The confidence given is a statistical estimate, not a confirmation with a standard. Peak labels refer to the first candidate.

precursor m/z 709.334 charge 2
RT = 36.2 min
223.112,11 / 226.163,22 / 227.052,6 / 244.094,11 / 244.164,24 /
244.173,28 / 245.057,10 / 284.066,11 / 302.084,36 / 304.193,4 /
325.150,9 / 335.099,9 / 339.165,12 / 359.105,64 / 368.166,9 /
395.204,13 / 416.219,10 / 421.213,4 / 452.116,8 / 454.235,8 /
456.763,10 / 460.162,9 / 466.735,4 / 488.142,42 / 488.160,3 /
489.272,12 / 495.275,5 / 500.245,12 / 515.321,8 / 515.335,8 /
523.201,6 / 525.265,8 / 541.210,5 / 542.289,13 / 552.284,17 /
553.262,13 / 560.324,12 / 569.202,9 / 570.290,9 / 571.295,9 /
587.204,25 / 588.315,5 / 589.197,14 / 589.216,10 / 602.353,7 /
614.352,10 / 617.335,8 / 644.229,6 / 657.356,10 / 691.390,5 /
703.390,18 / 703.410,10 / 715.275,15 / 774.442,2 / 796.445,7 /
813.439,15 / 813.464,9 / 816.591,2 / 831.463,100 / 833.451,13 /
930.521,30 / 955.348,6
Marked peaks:
ion	m/z
y2 +PK	244.164
y5 +SLA	515.321
y6 +S	602.353
y7 +T	703.390
y8 +A	774.442
y9 +G	831.463
y10 +V	930.521
b2 +C[Pyro-carbamidomethyl]T	245.057
b3 +G	302.084
b4 +G	359.105
b5 +E	488.142
b6 +V	587.204
b7 +G	644.229
b8 +A	715.275
y9-H2O	813.439
y10-H2O^2+	456.763
b2-H2O	227.052
b3-H2O	284.066
b6-H2O	569.202
GGE internal	244.094
Peptide: C[Pyro-carbamidomethyl]TGGEVGATSSLAPK
Match confidence: 75%
Observed mass: 1416.653 Da

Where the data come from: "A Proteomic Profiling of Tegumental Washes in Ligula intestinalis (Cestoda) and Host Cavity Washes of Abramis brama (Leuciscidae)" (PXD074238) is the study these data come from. The study characterises the host–parasite interface between Ligula intestinalis plerocercoids and their fish host, the common bream. Proteomes of tegumental washes from the parasite surface and of body cavity washes from infected and uninfected bream were compared, with each sample run in duplicate. Recorded for this sample: extract: PBS wash with protease inhibitors. The peptides come from proteins digested with trypsin. Instrument = timsTOF Pro.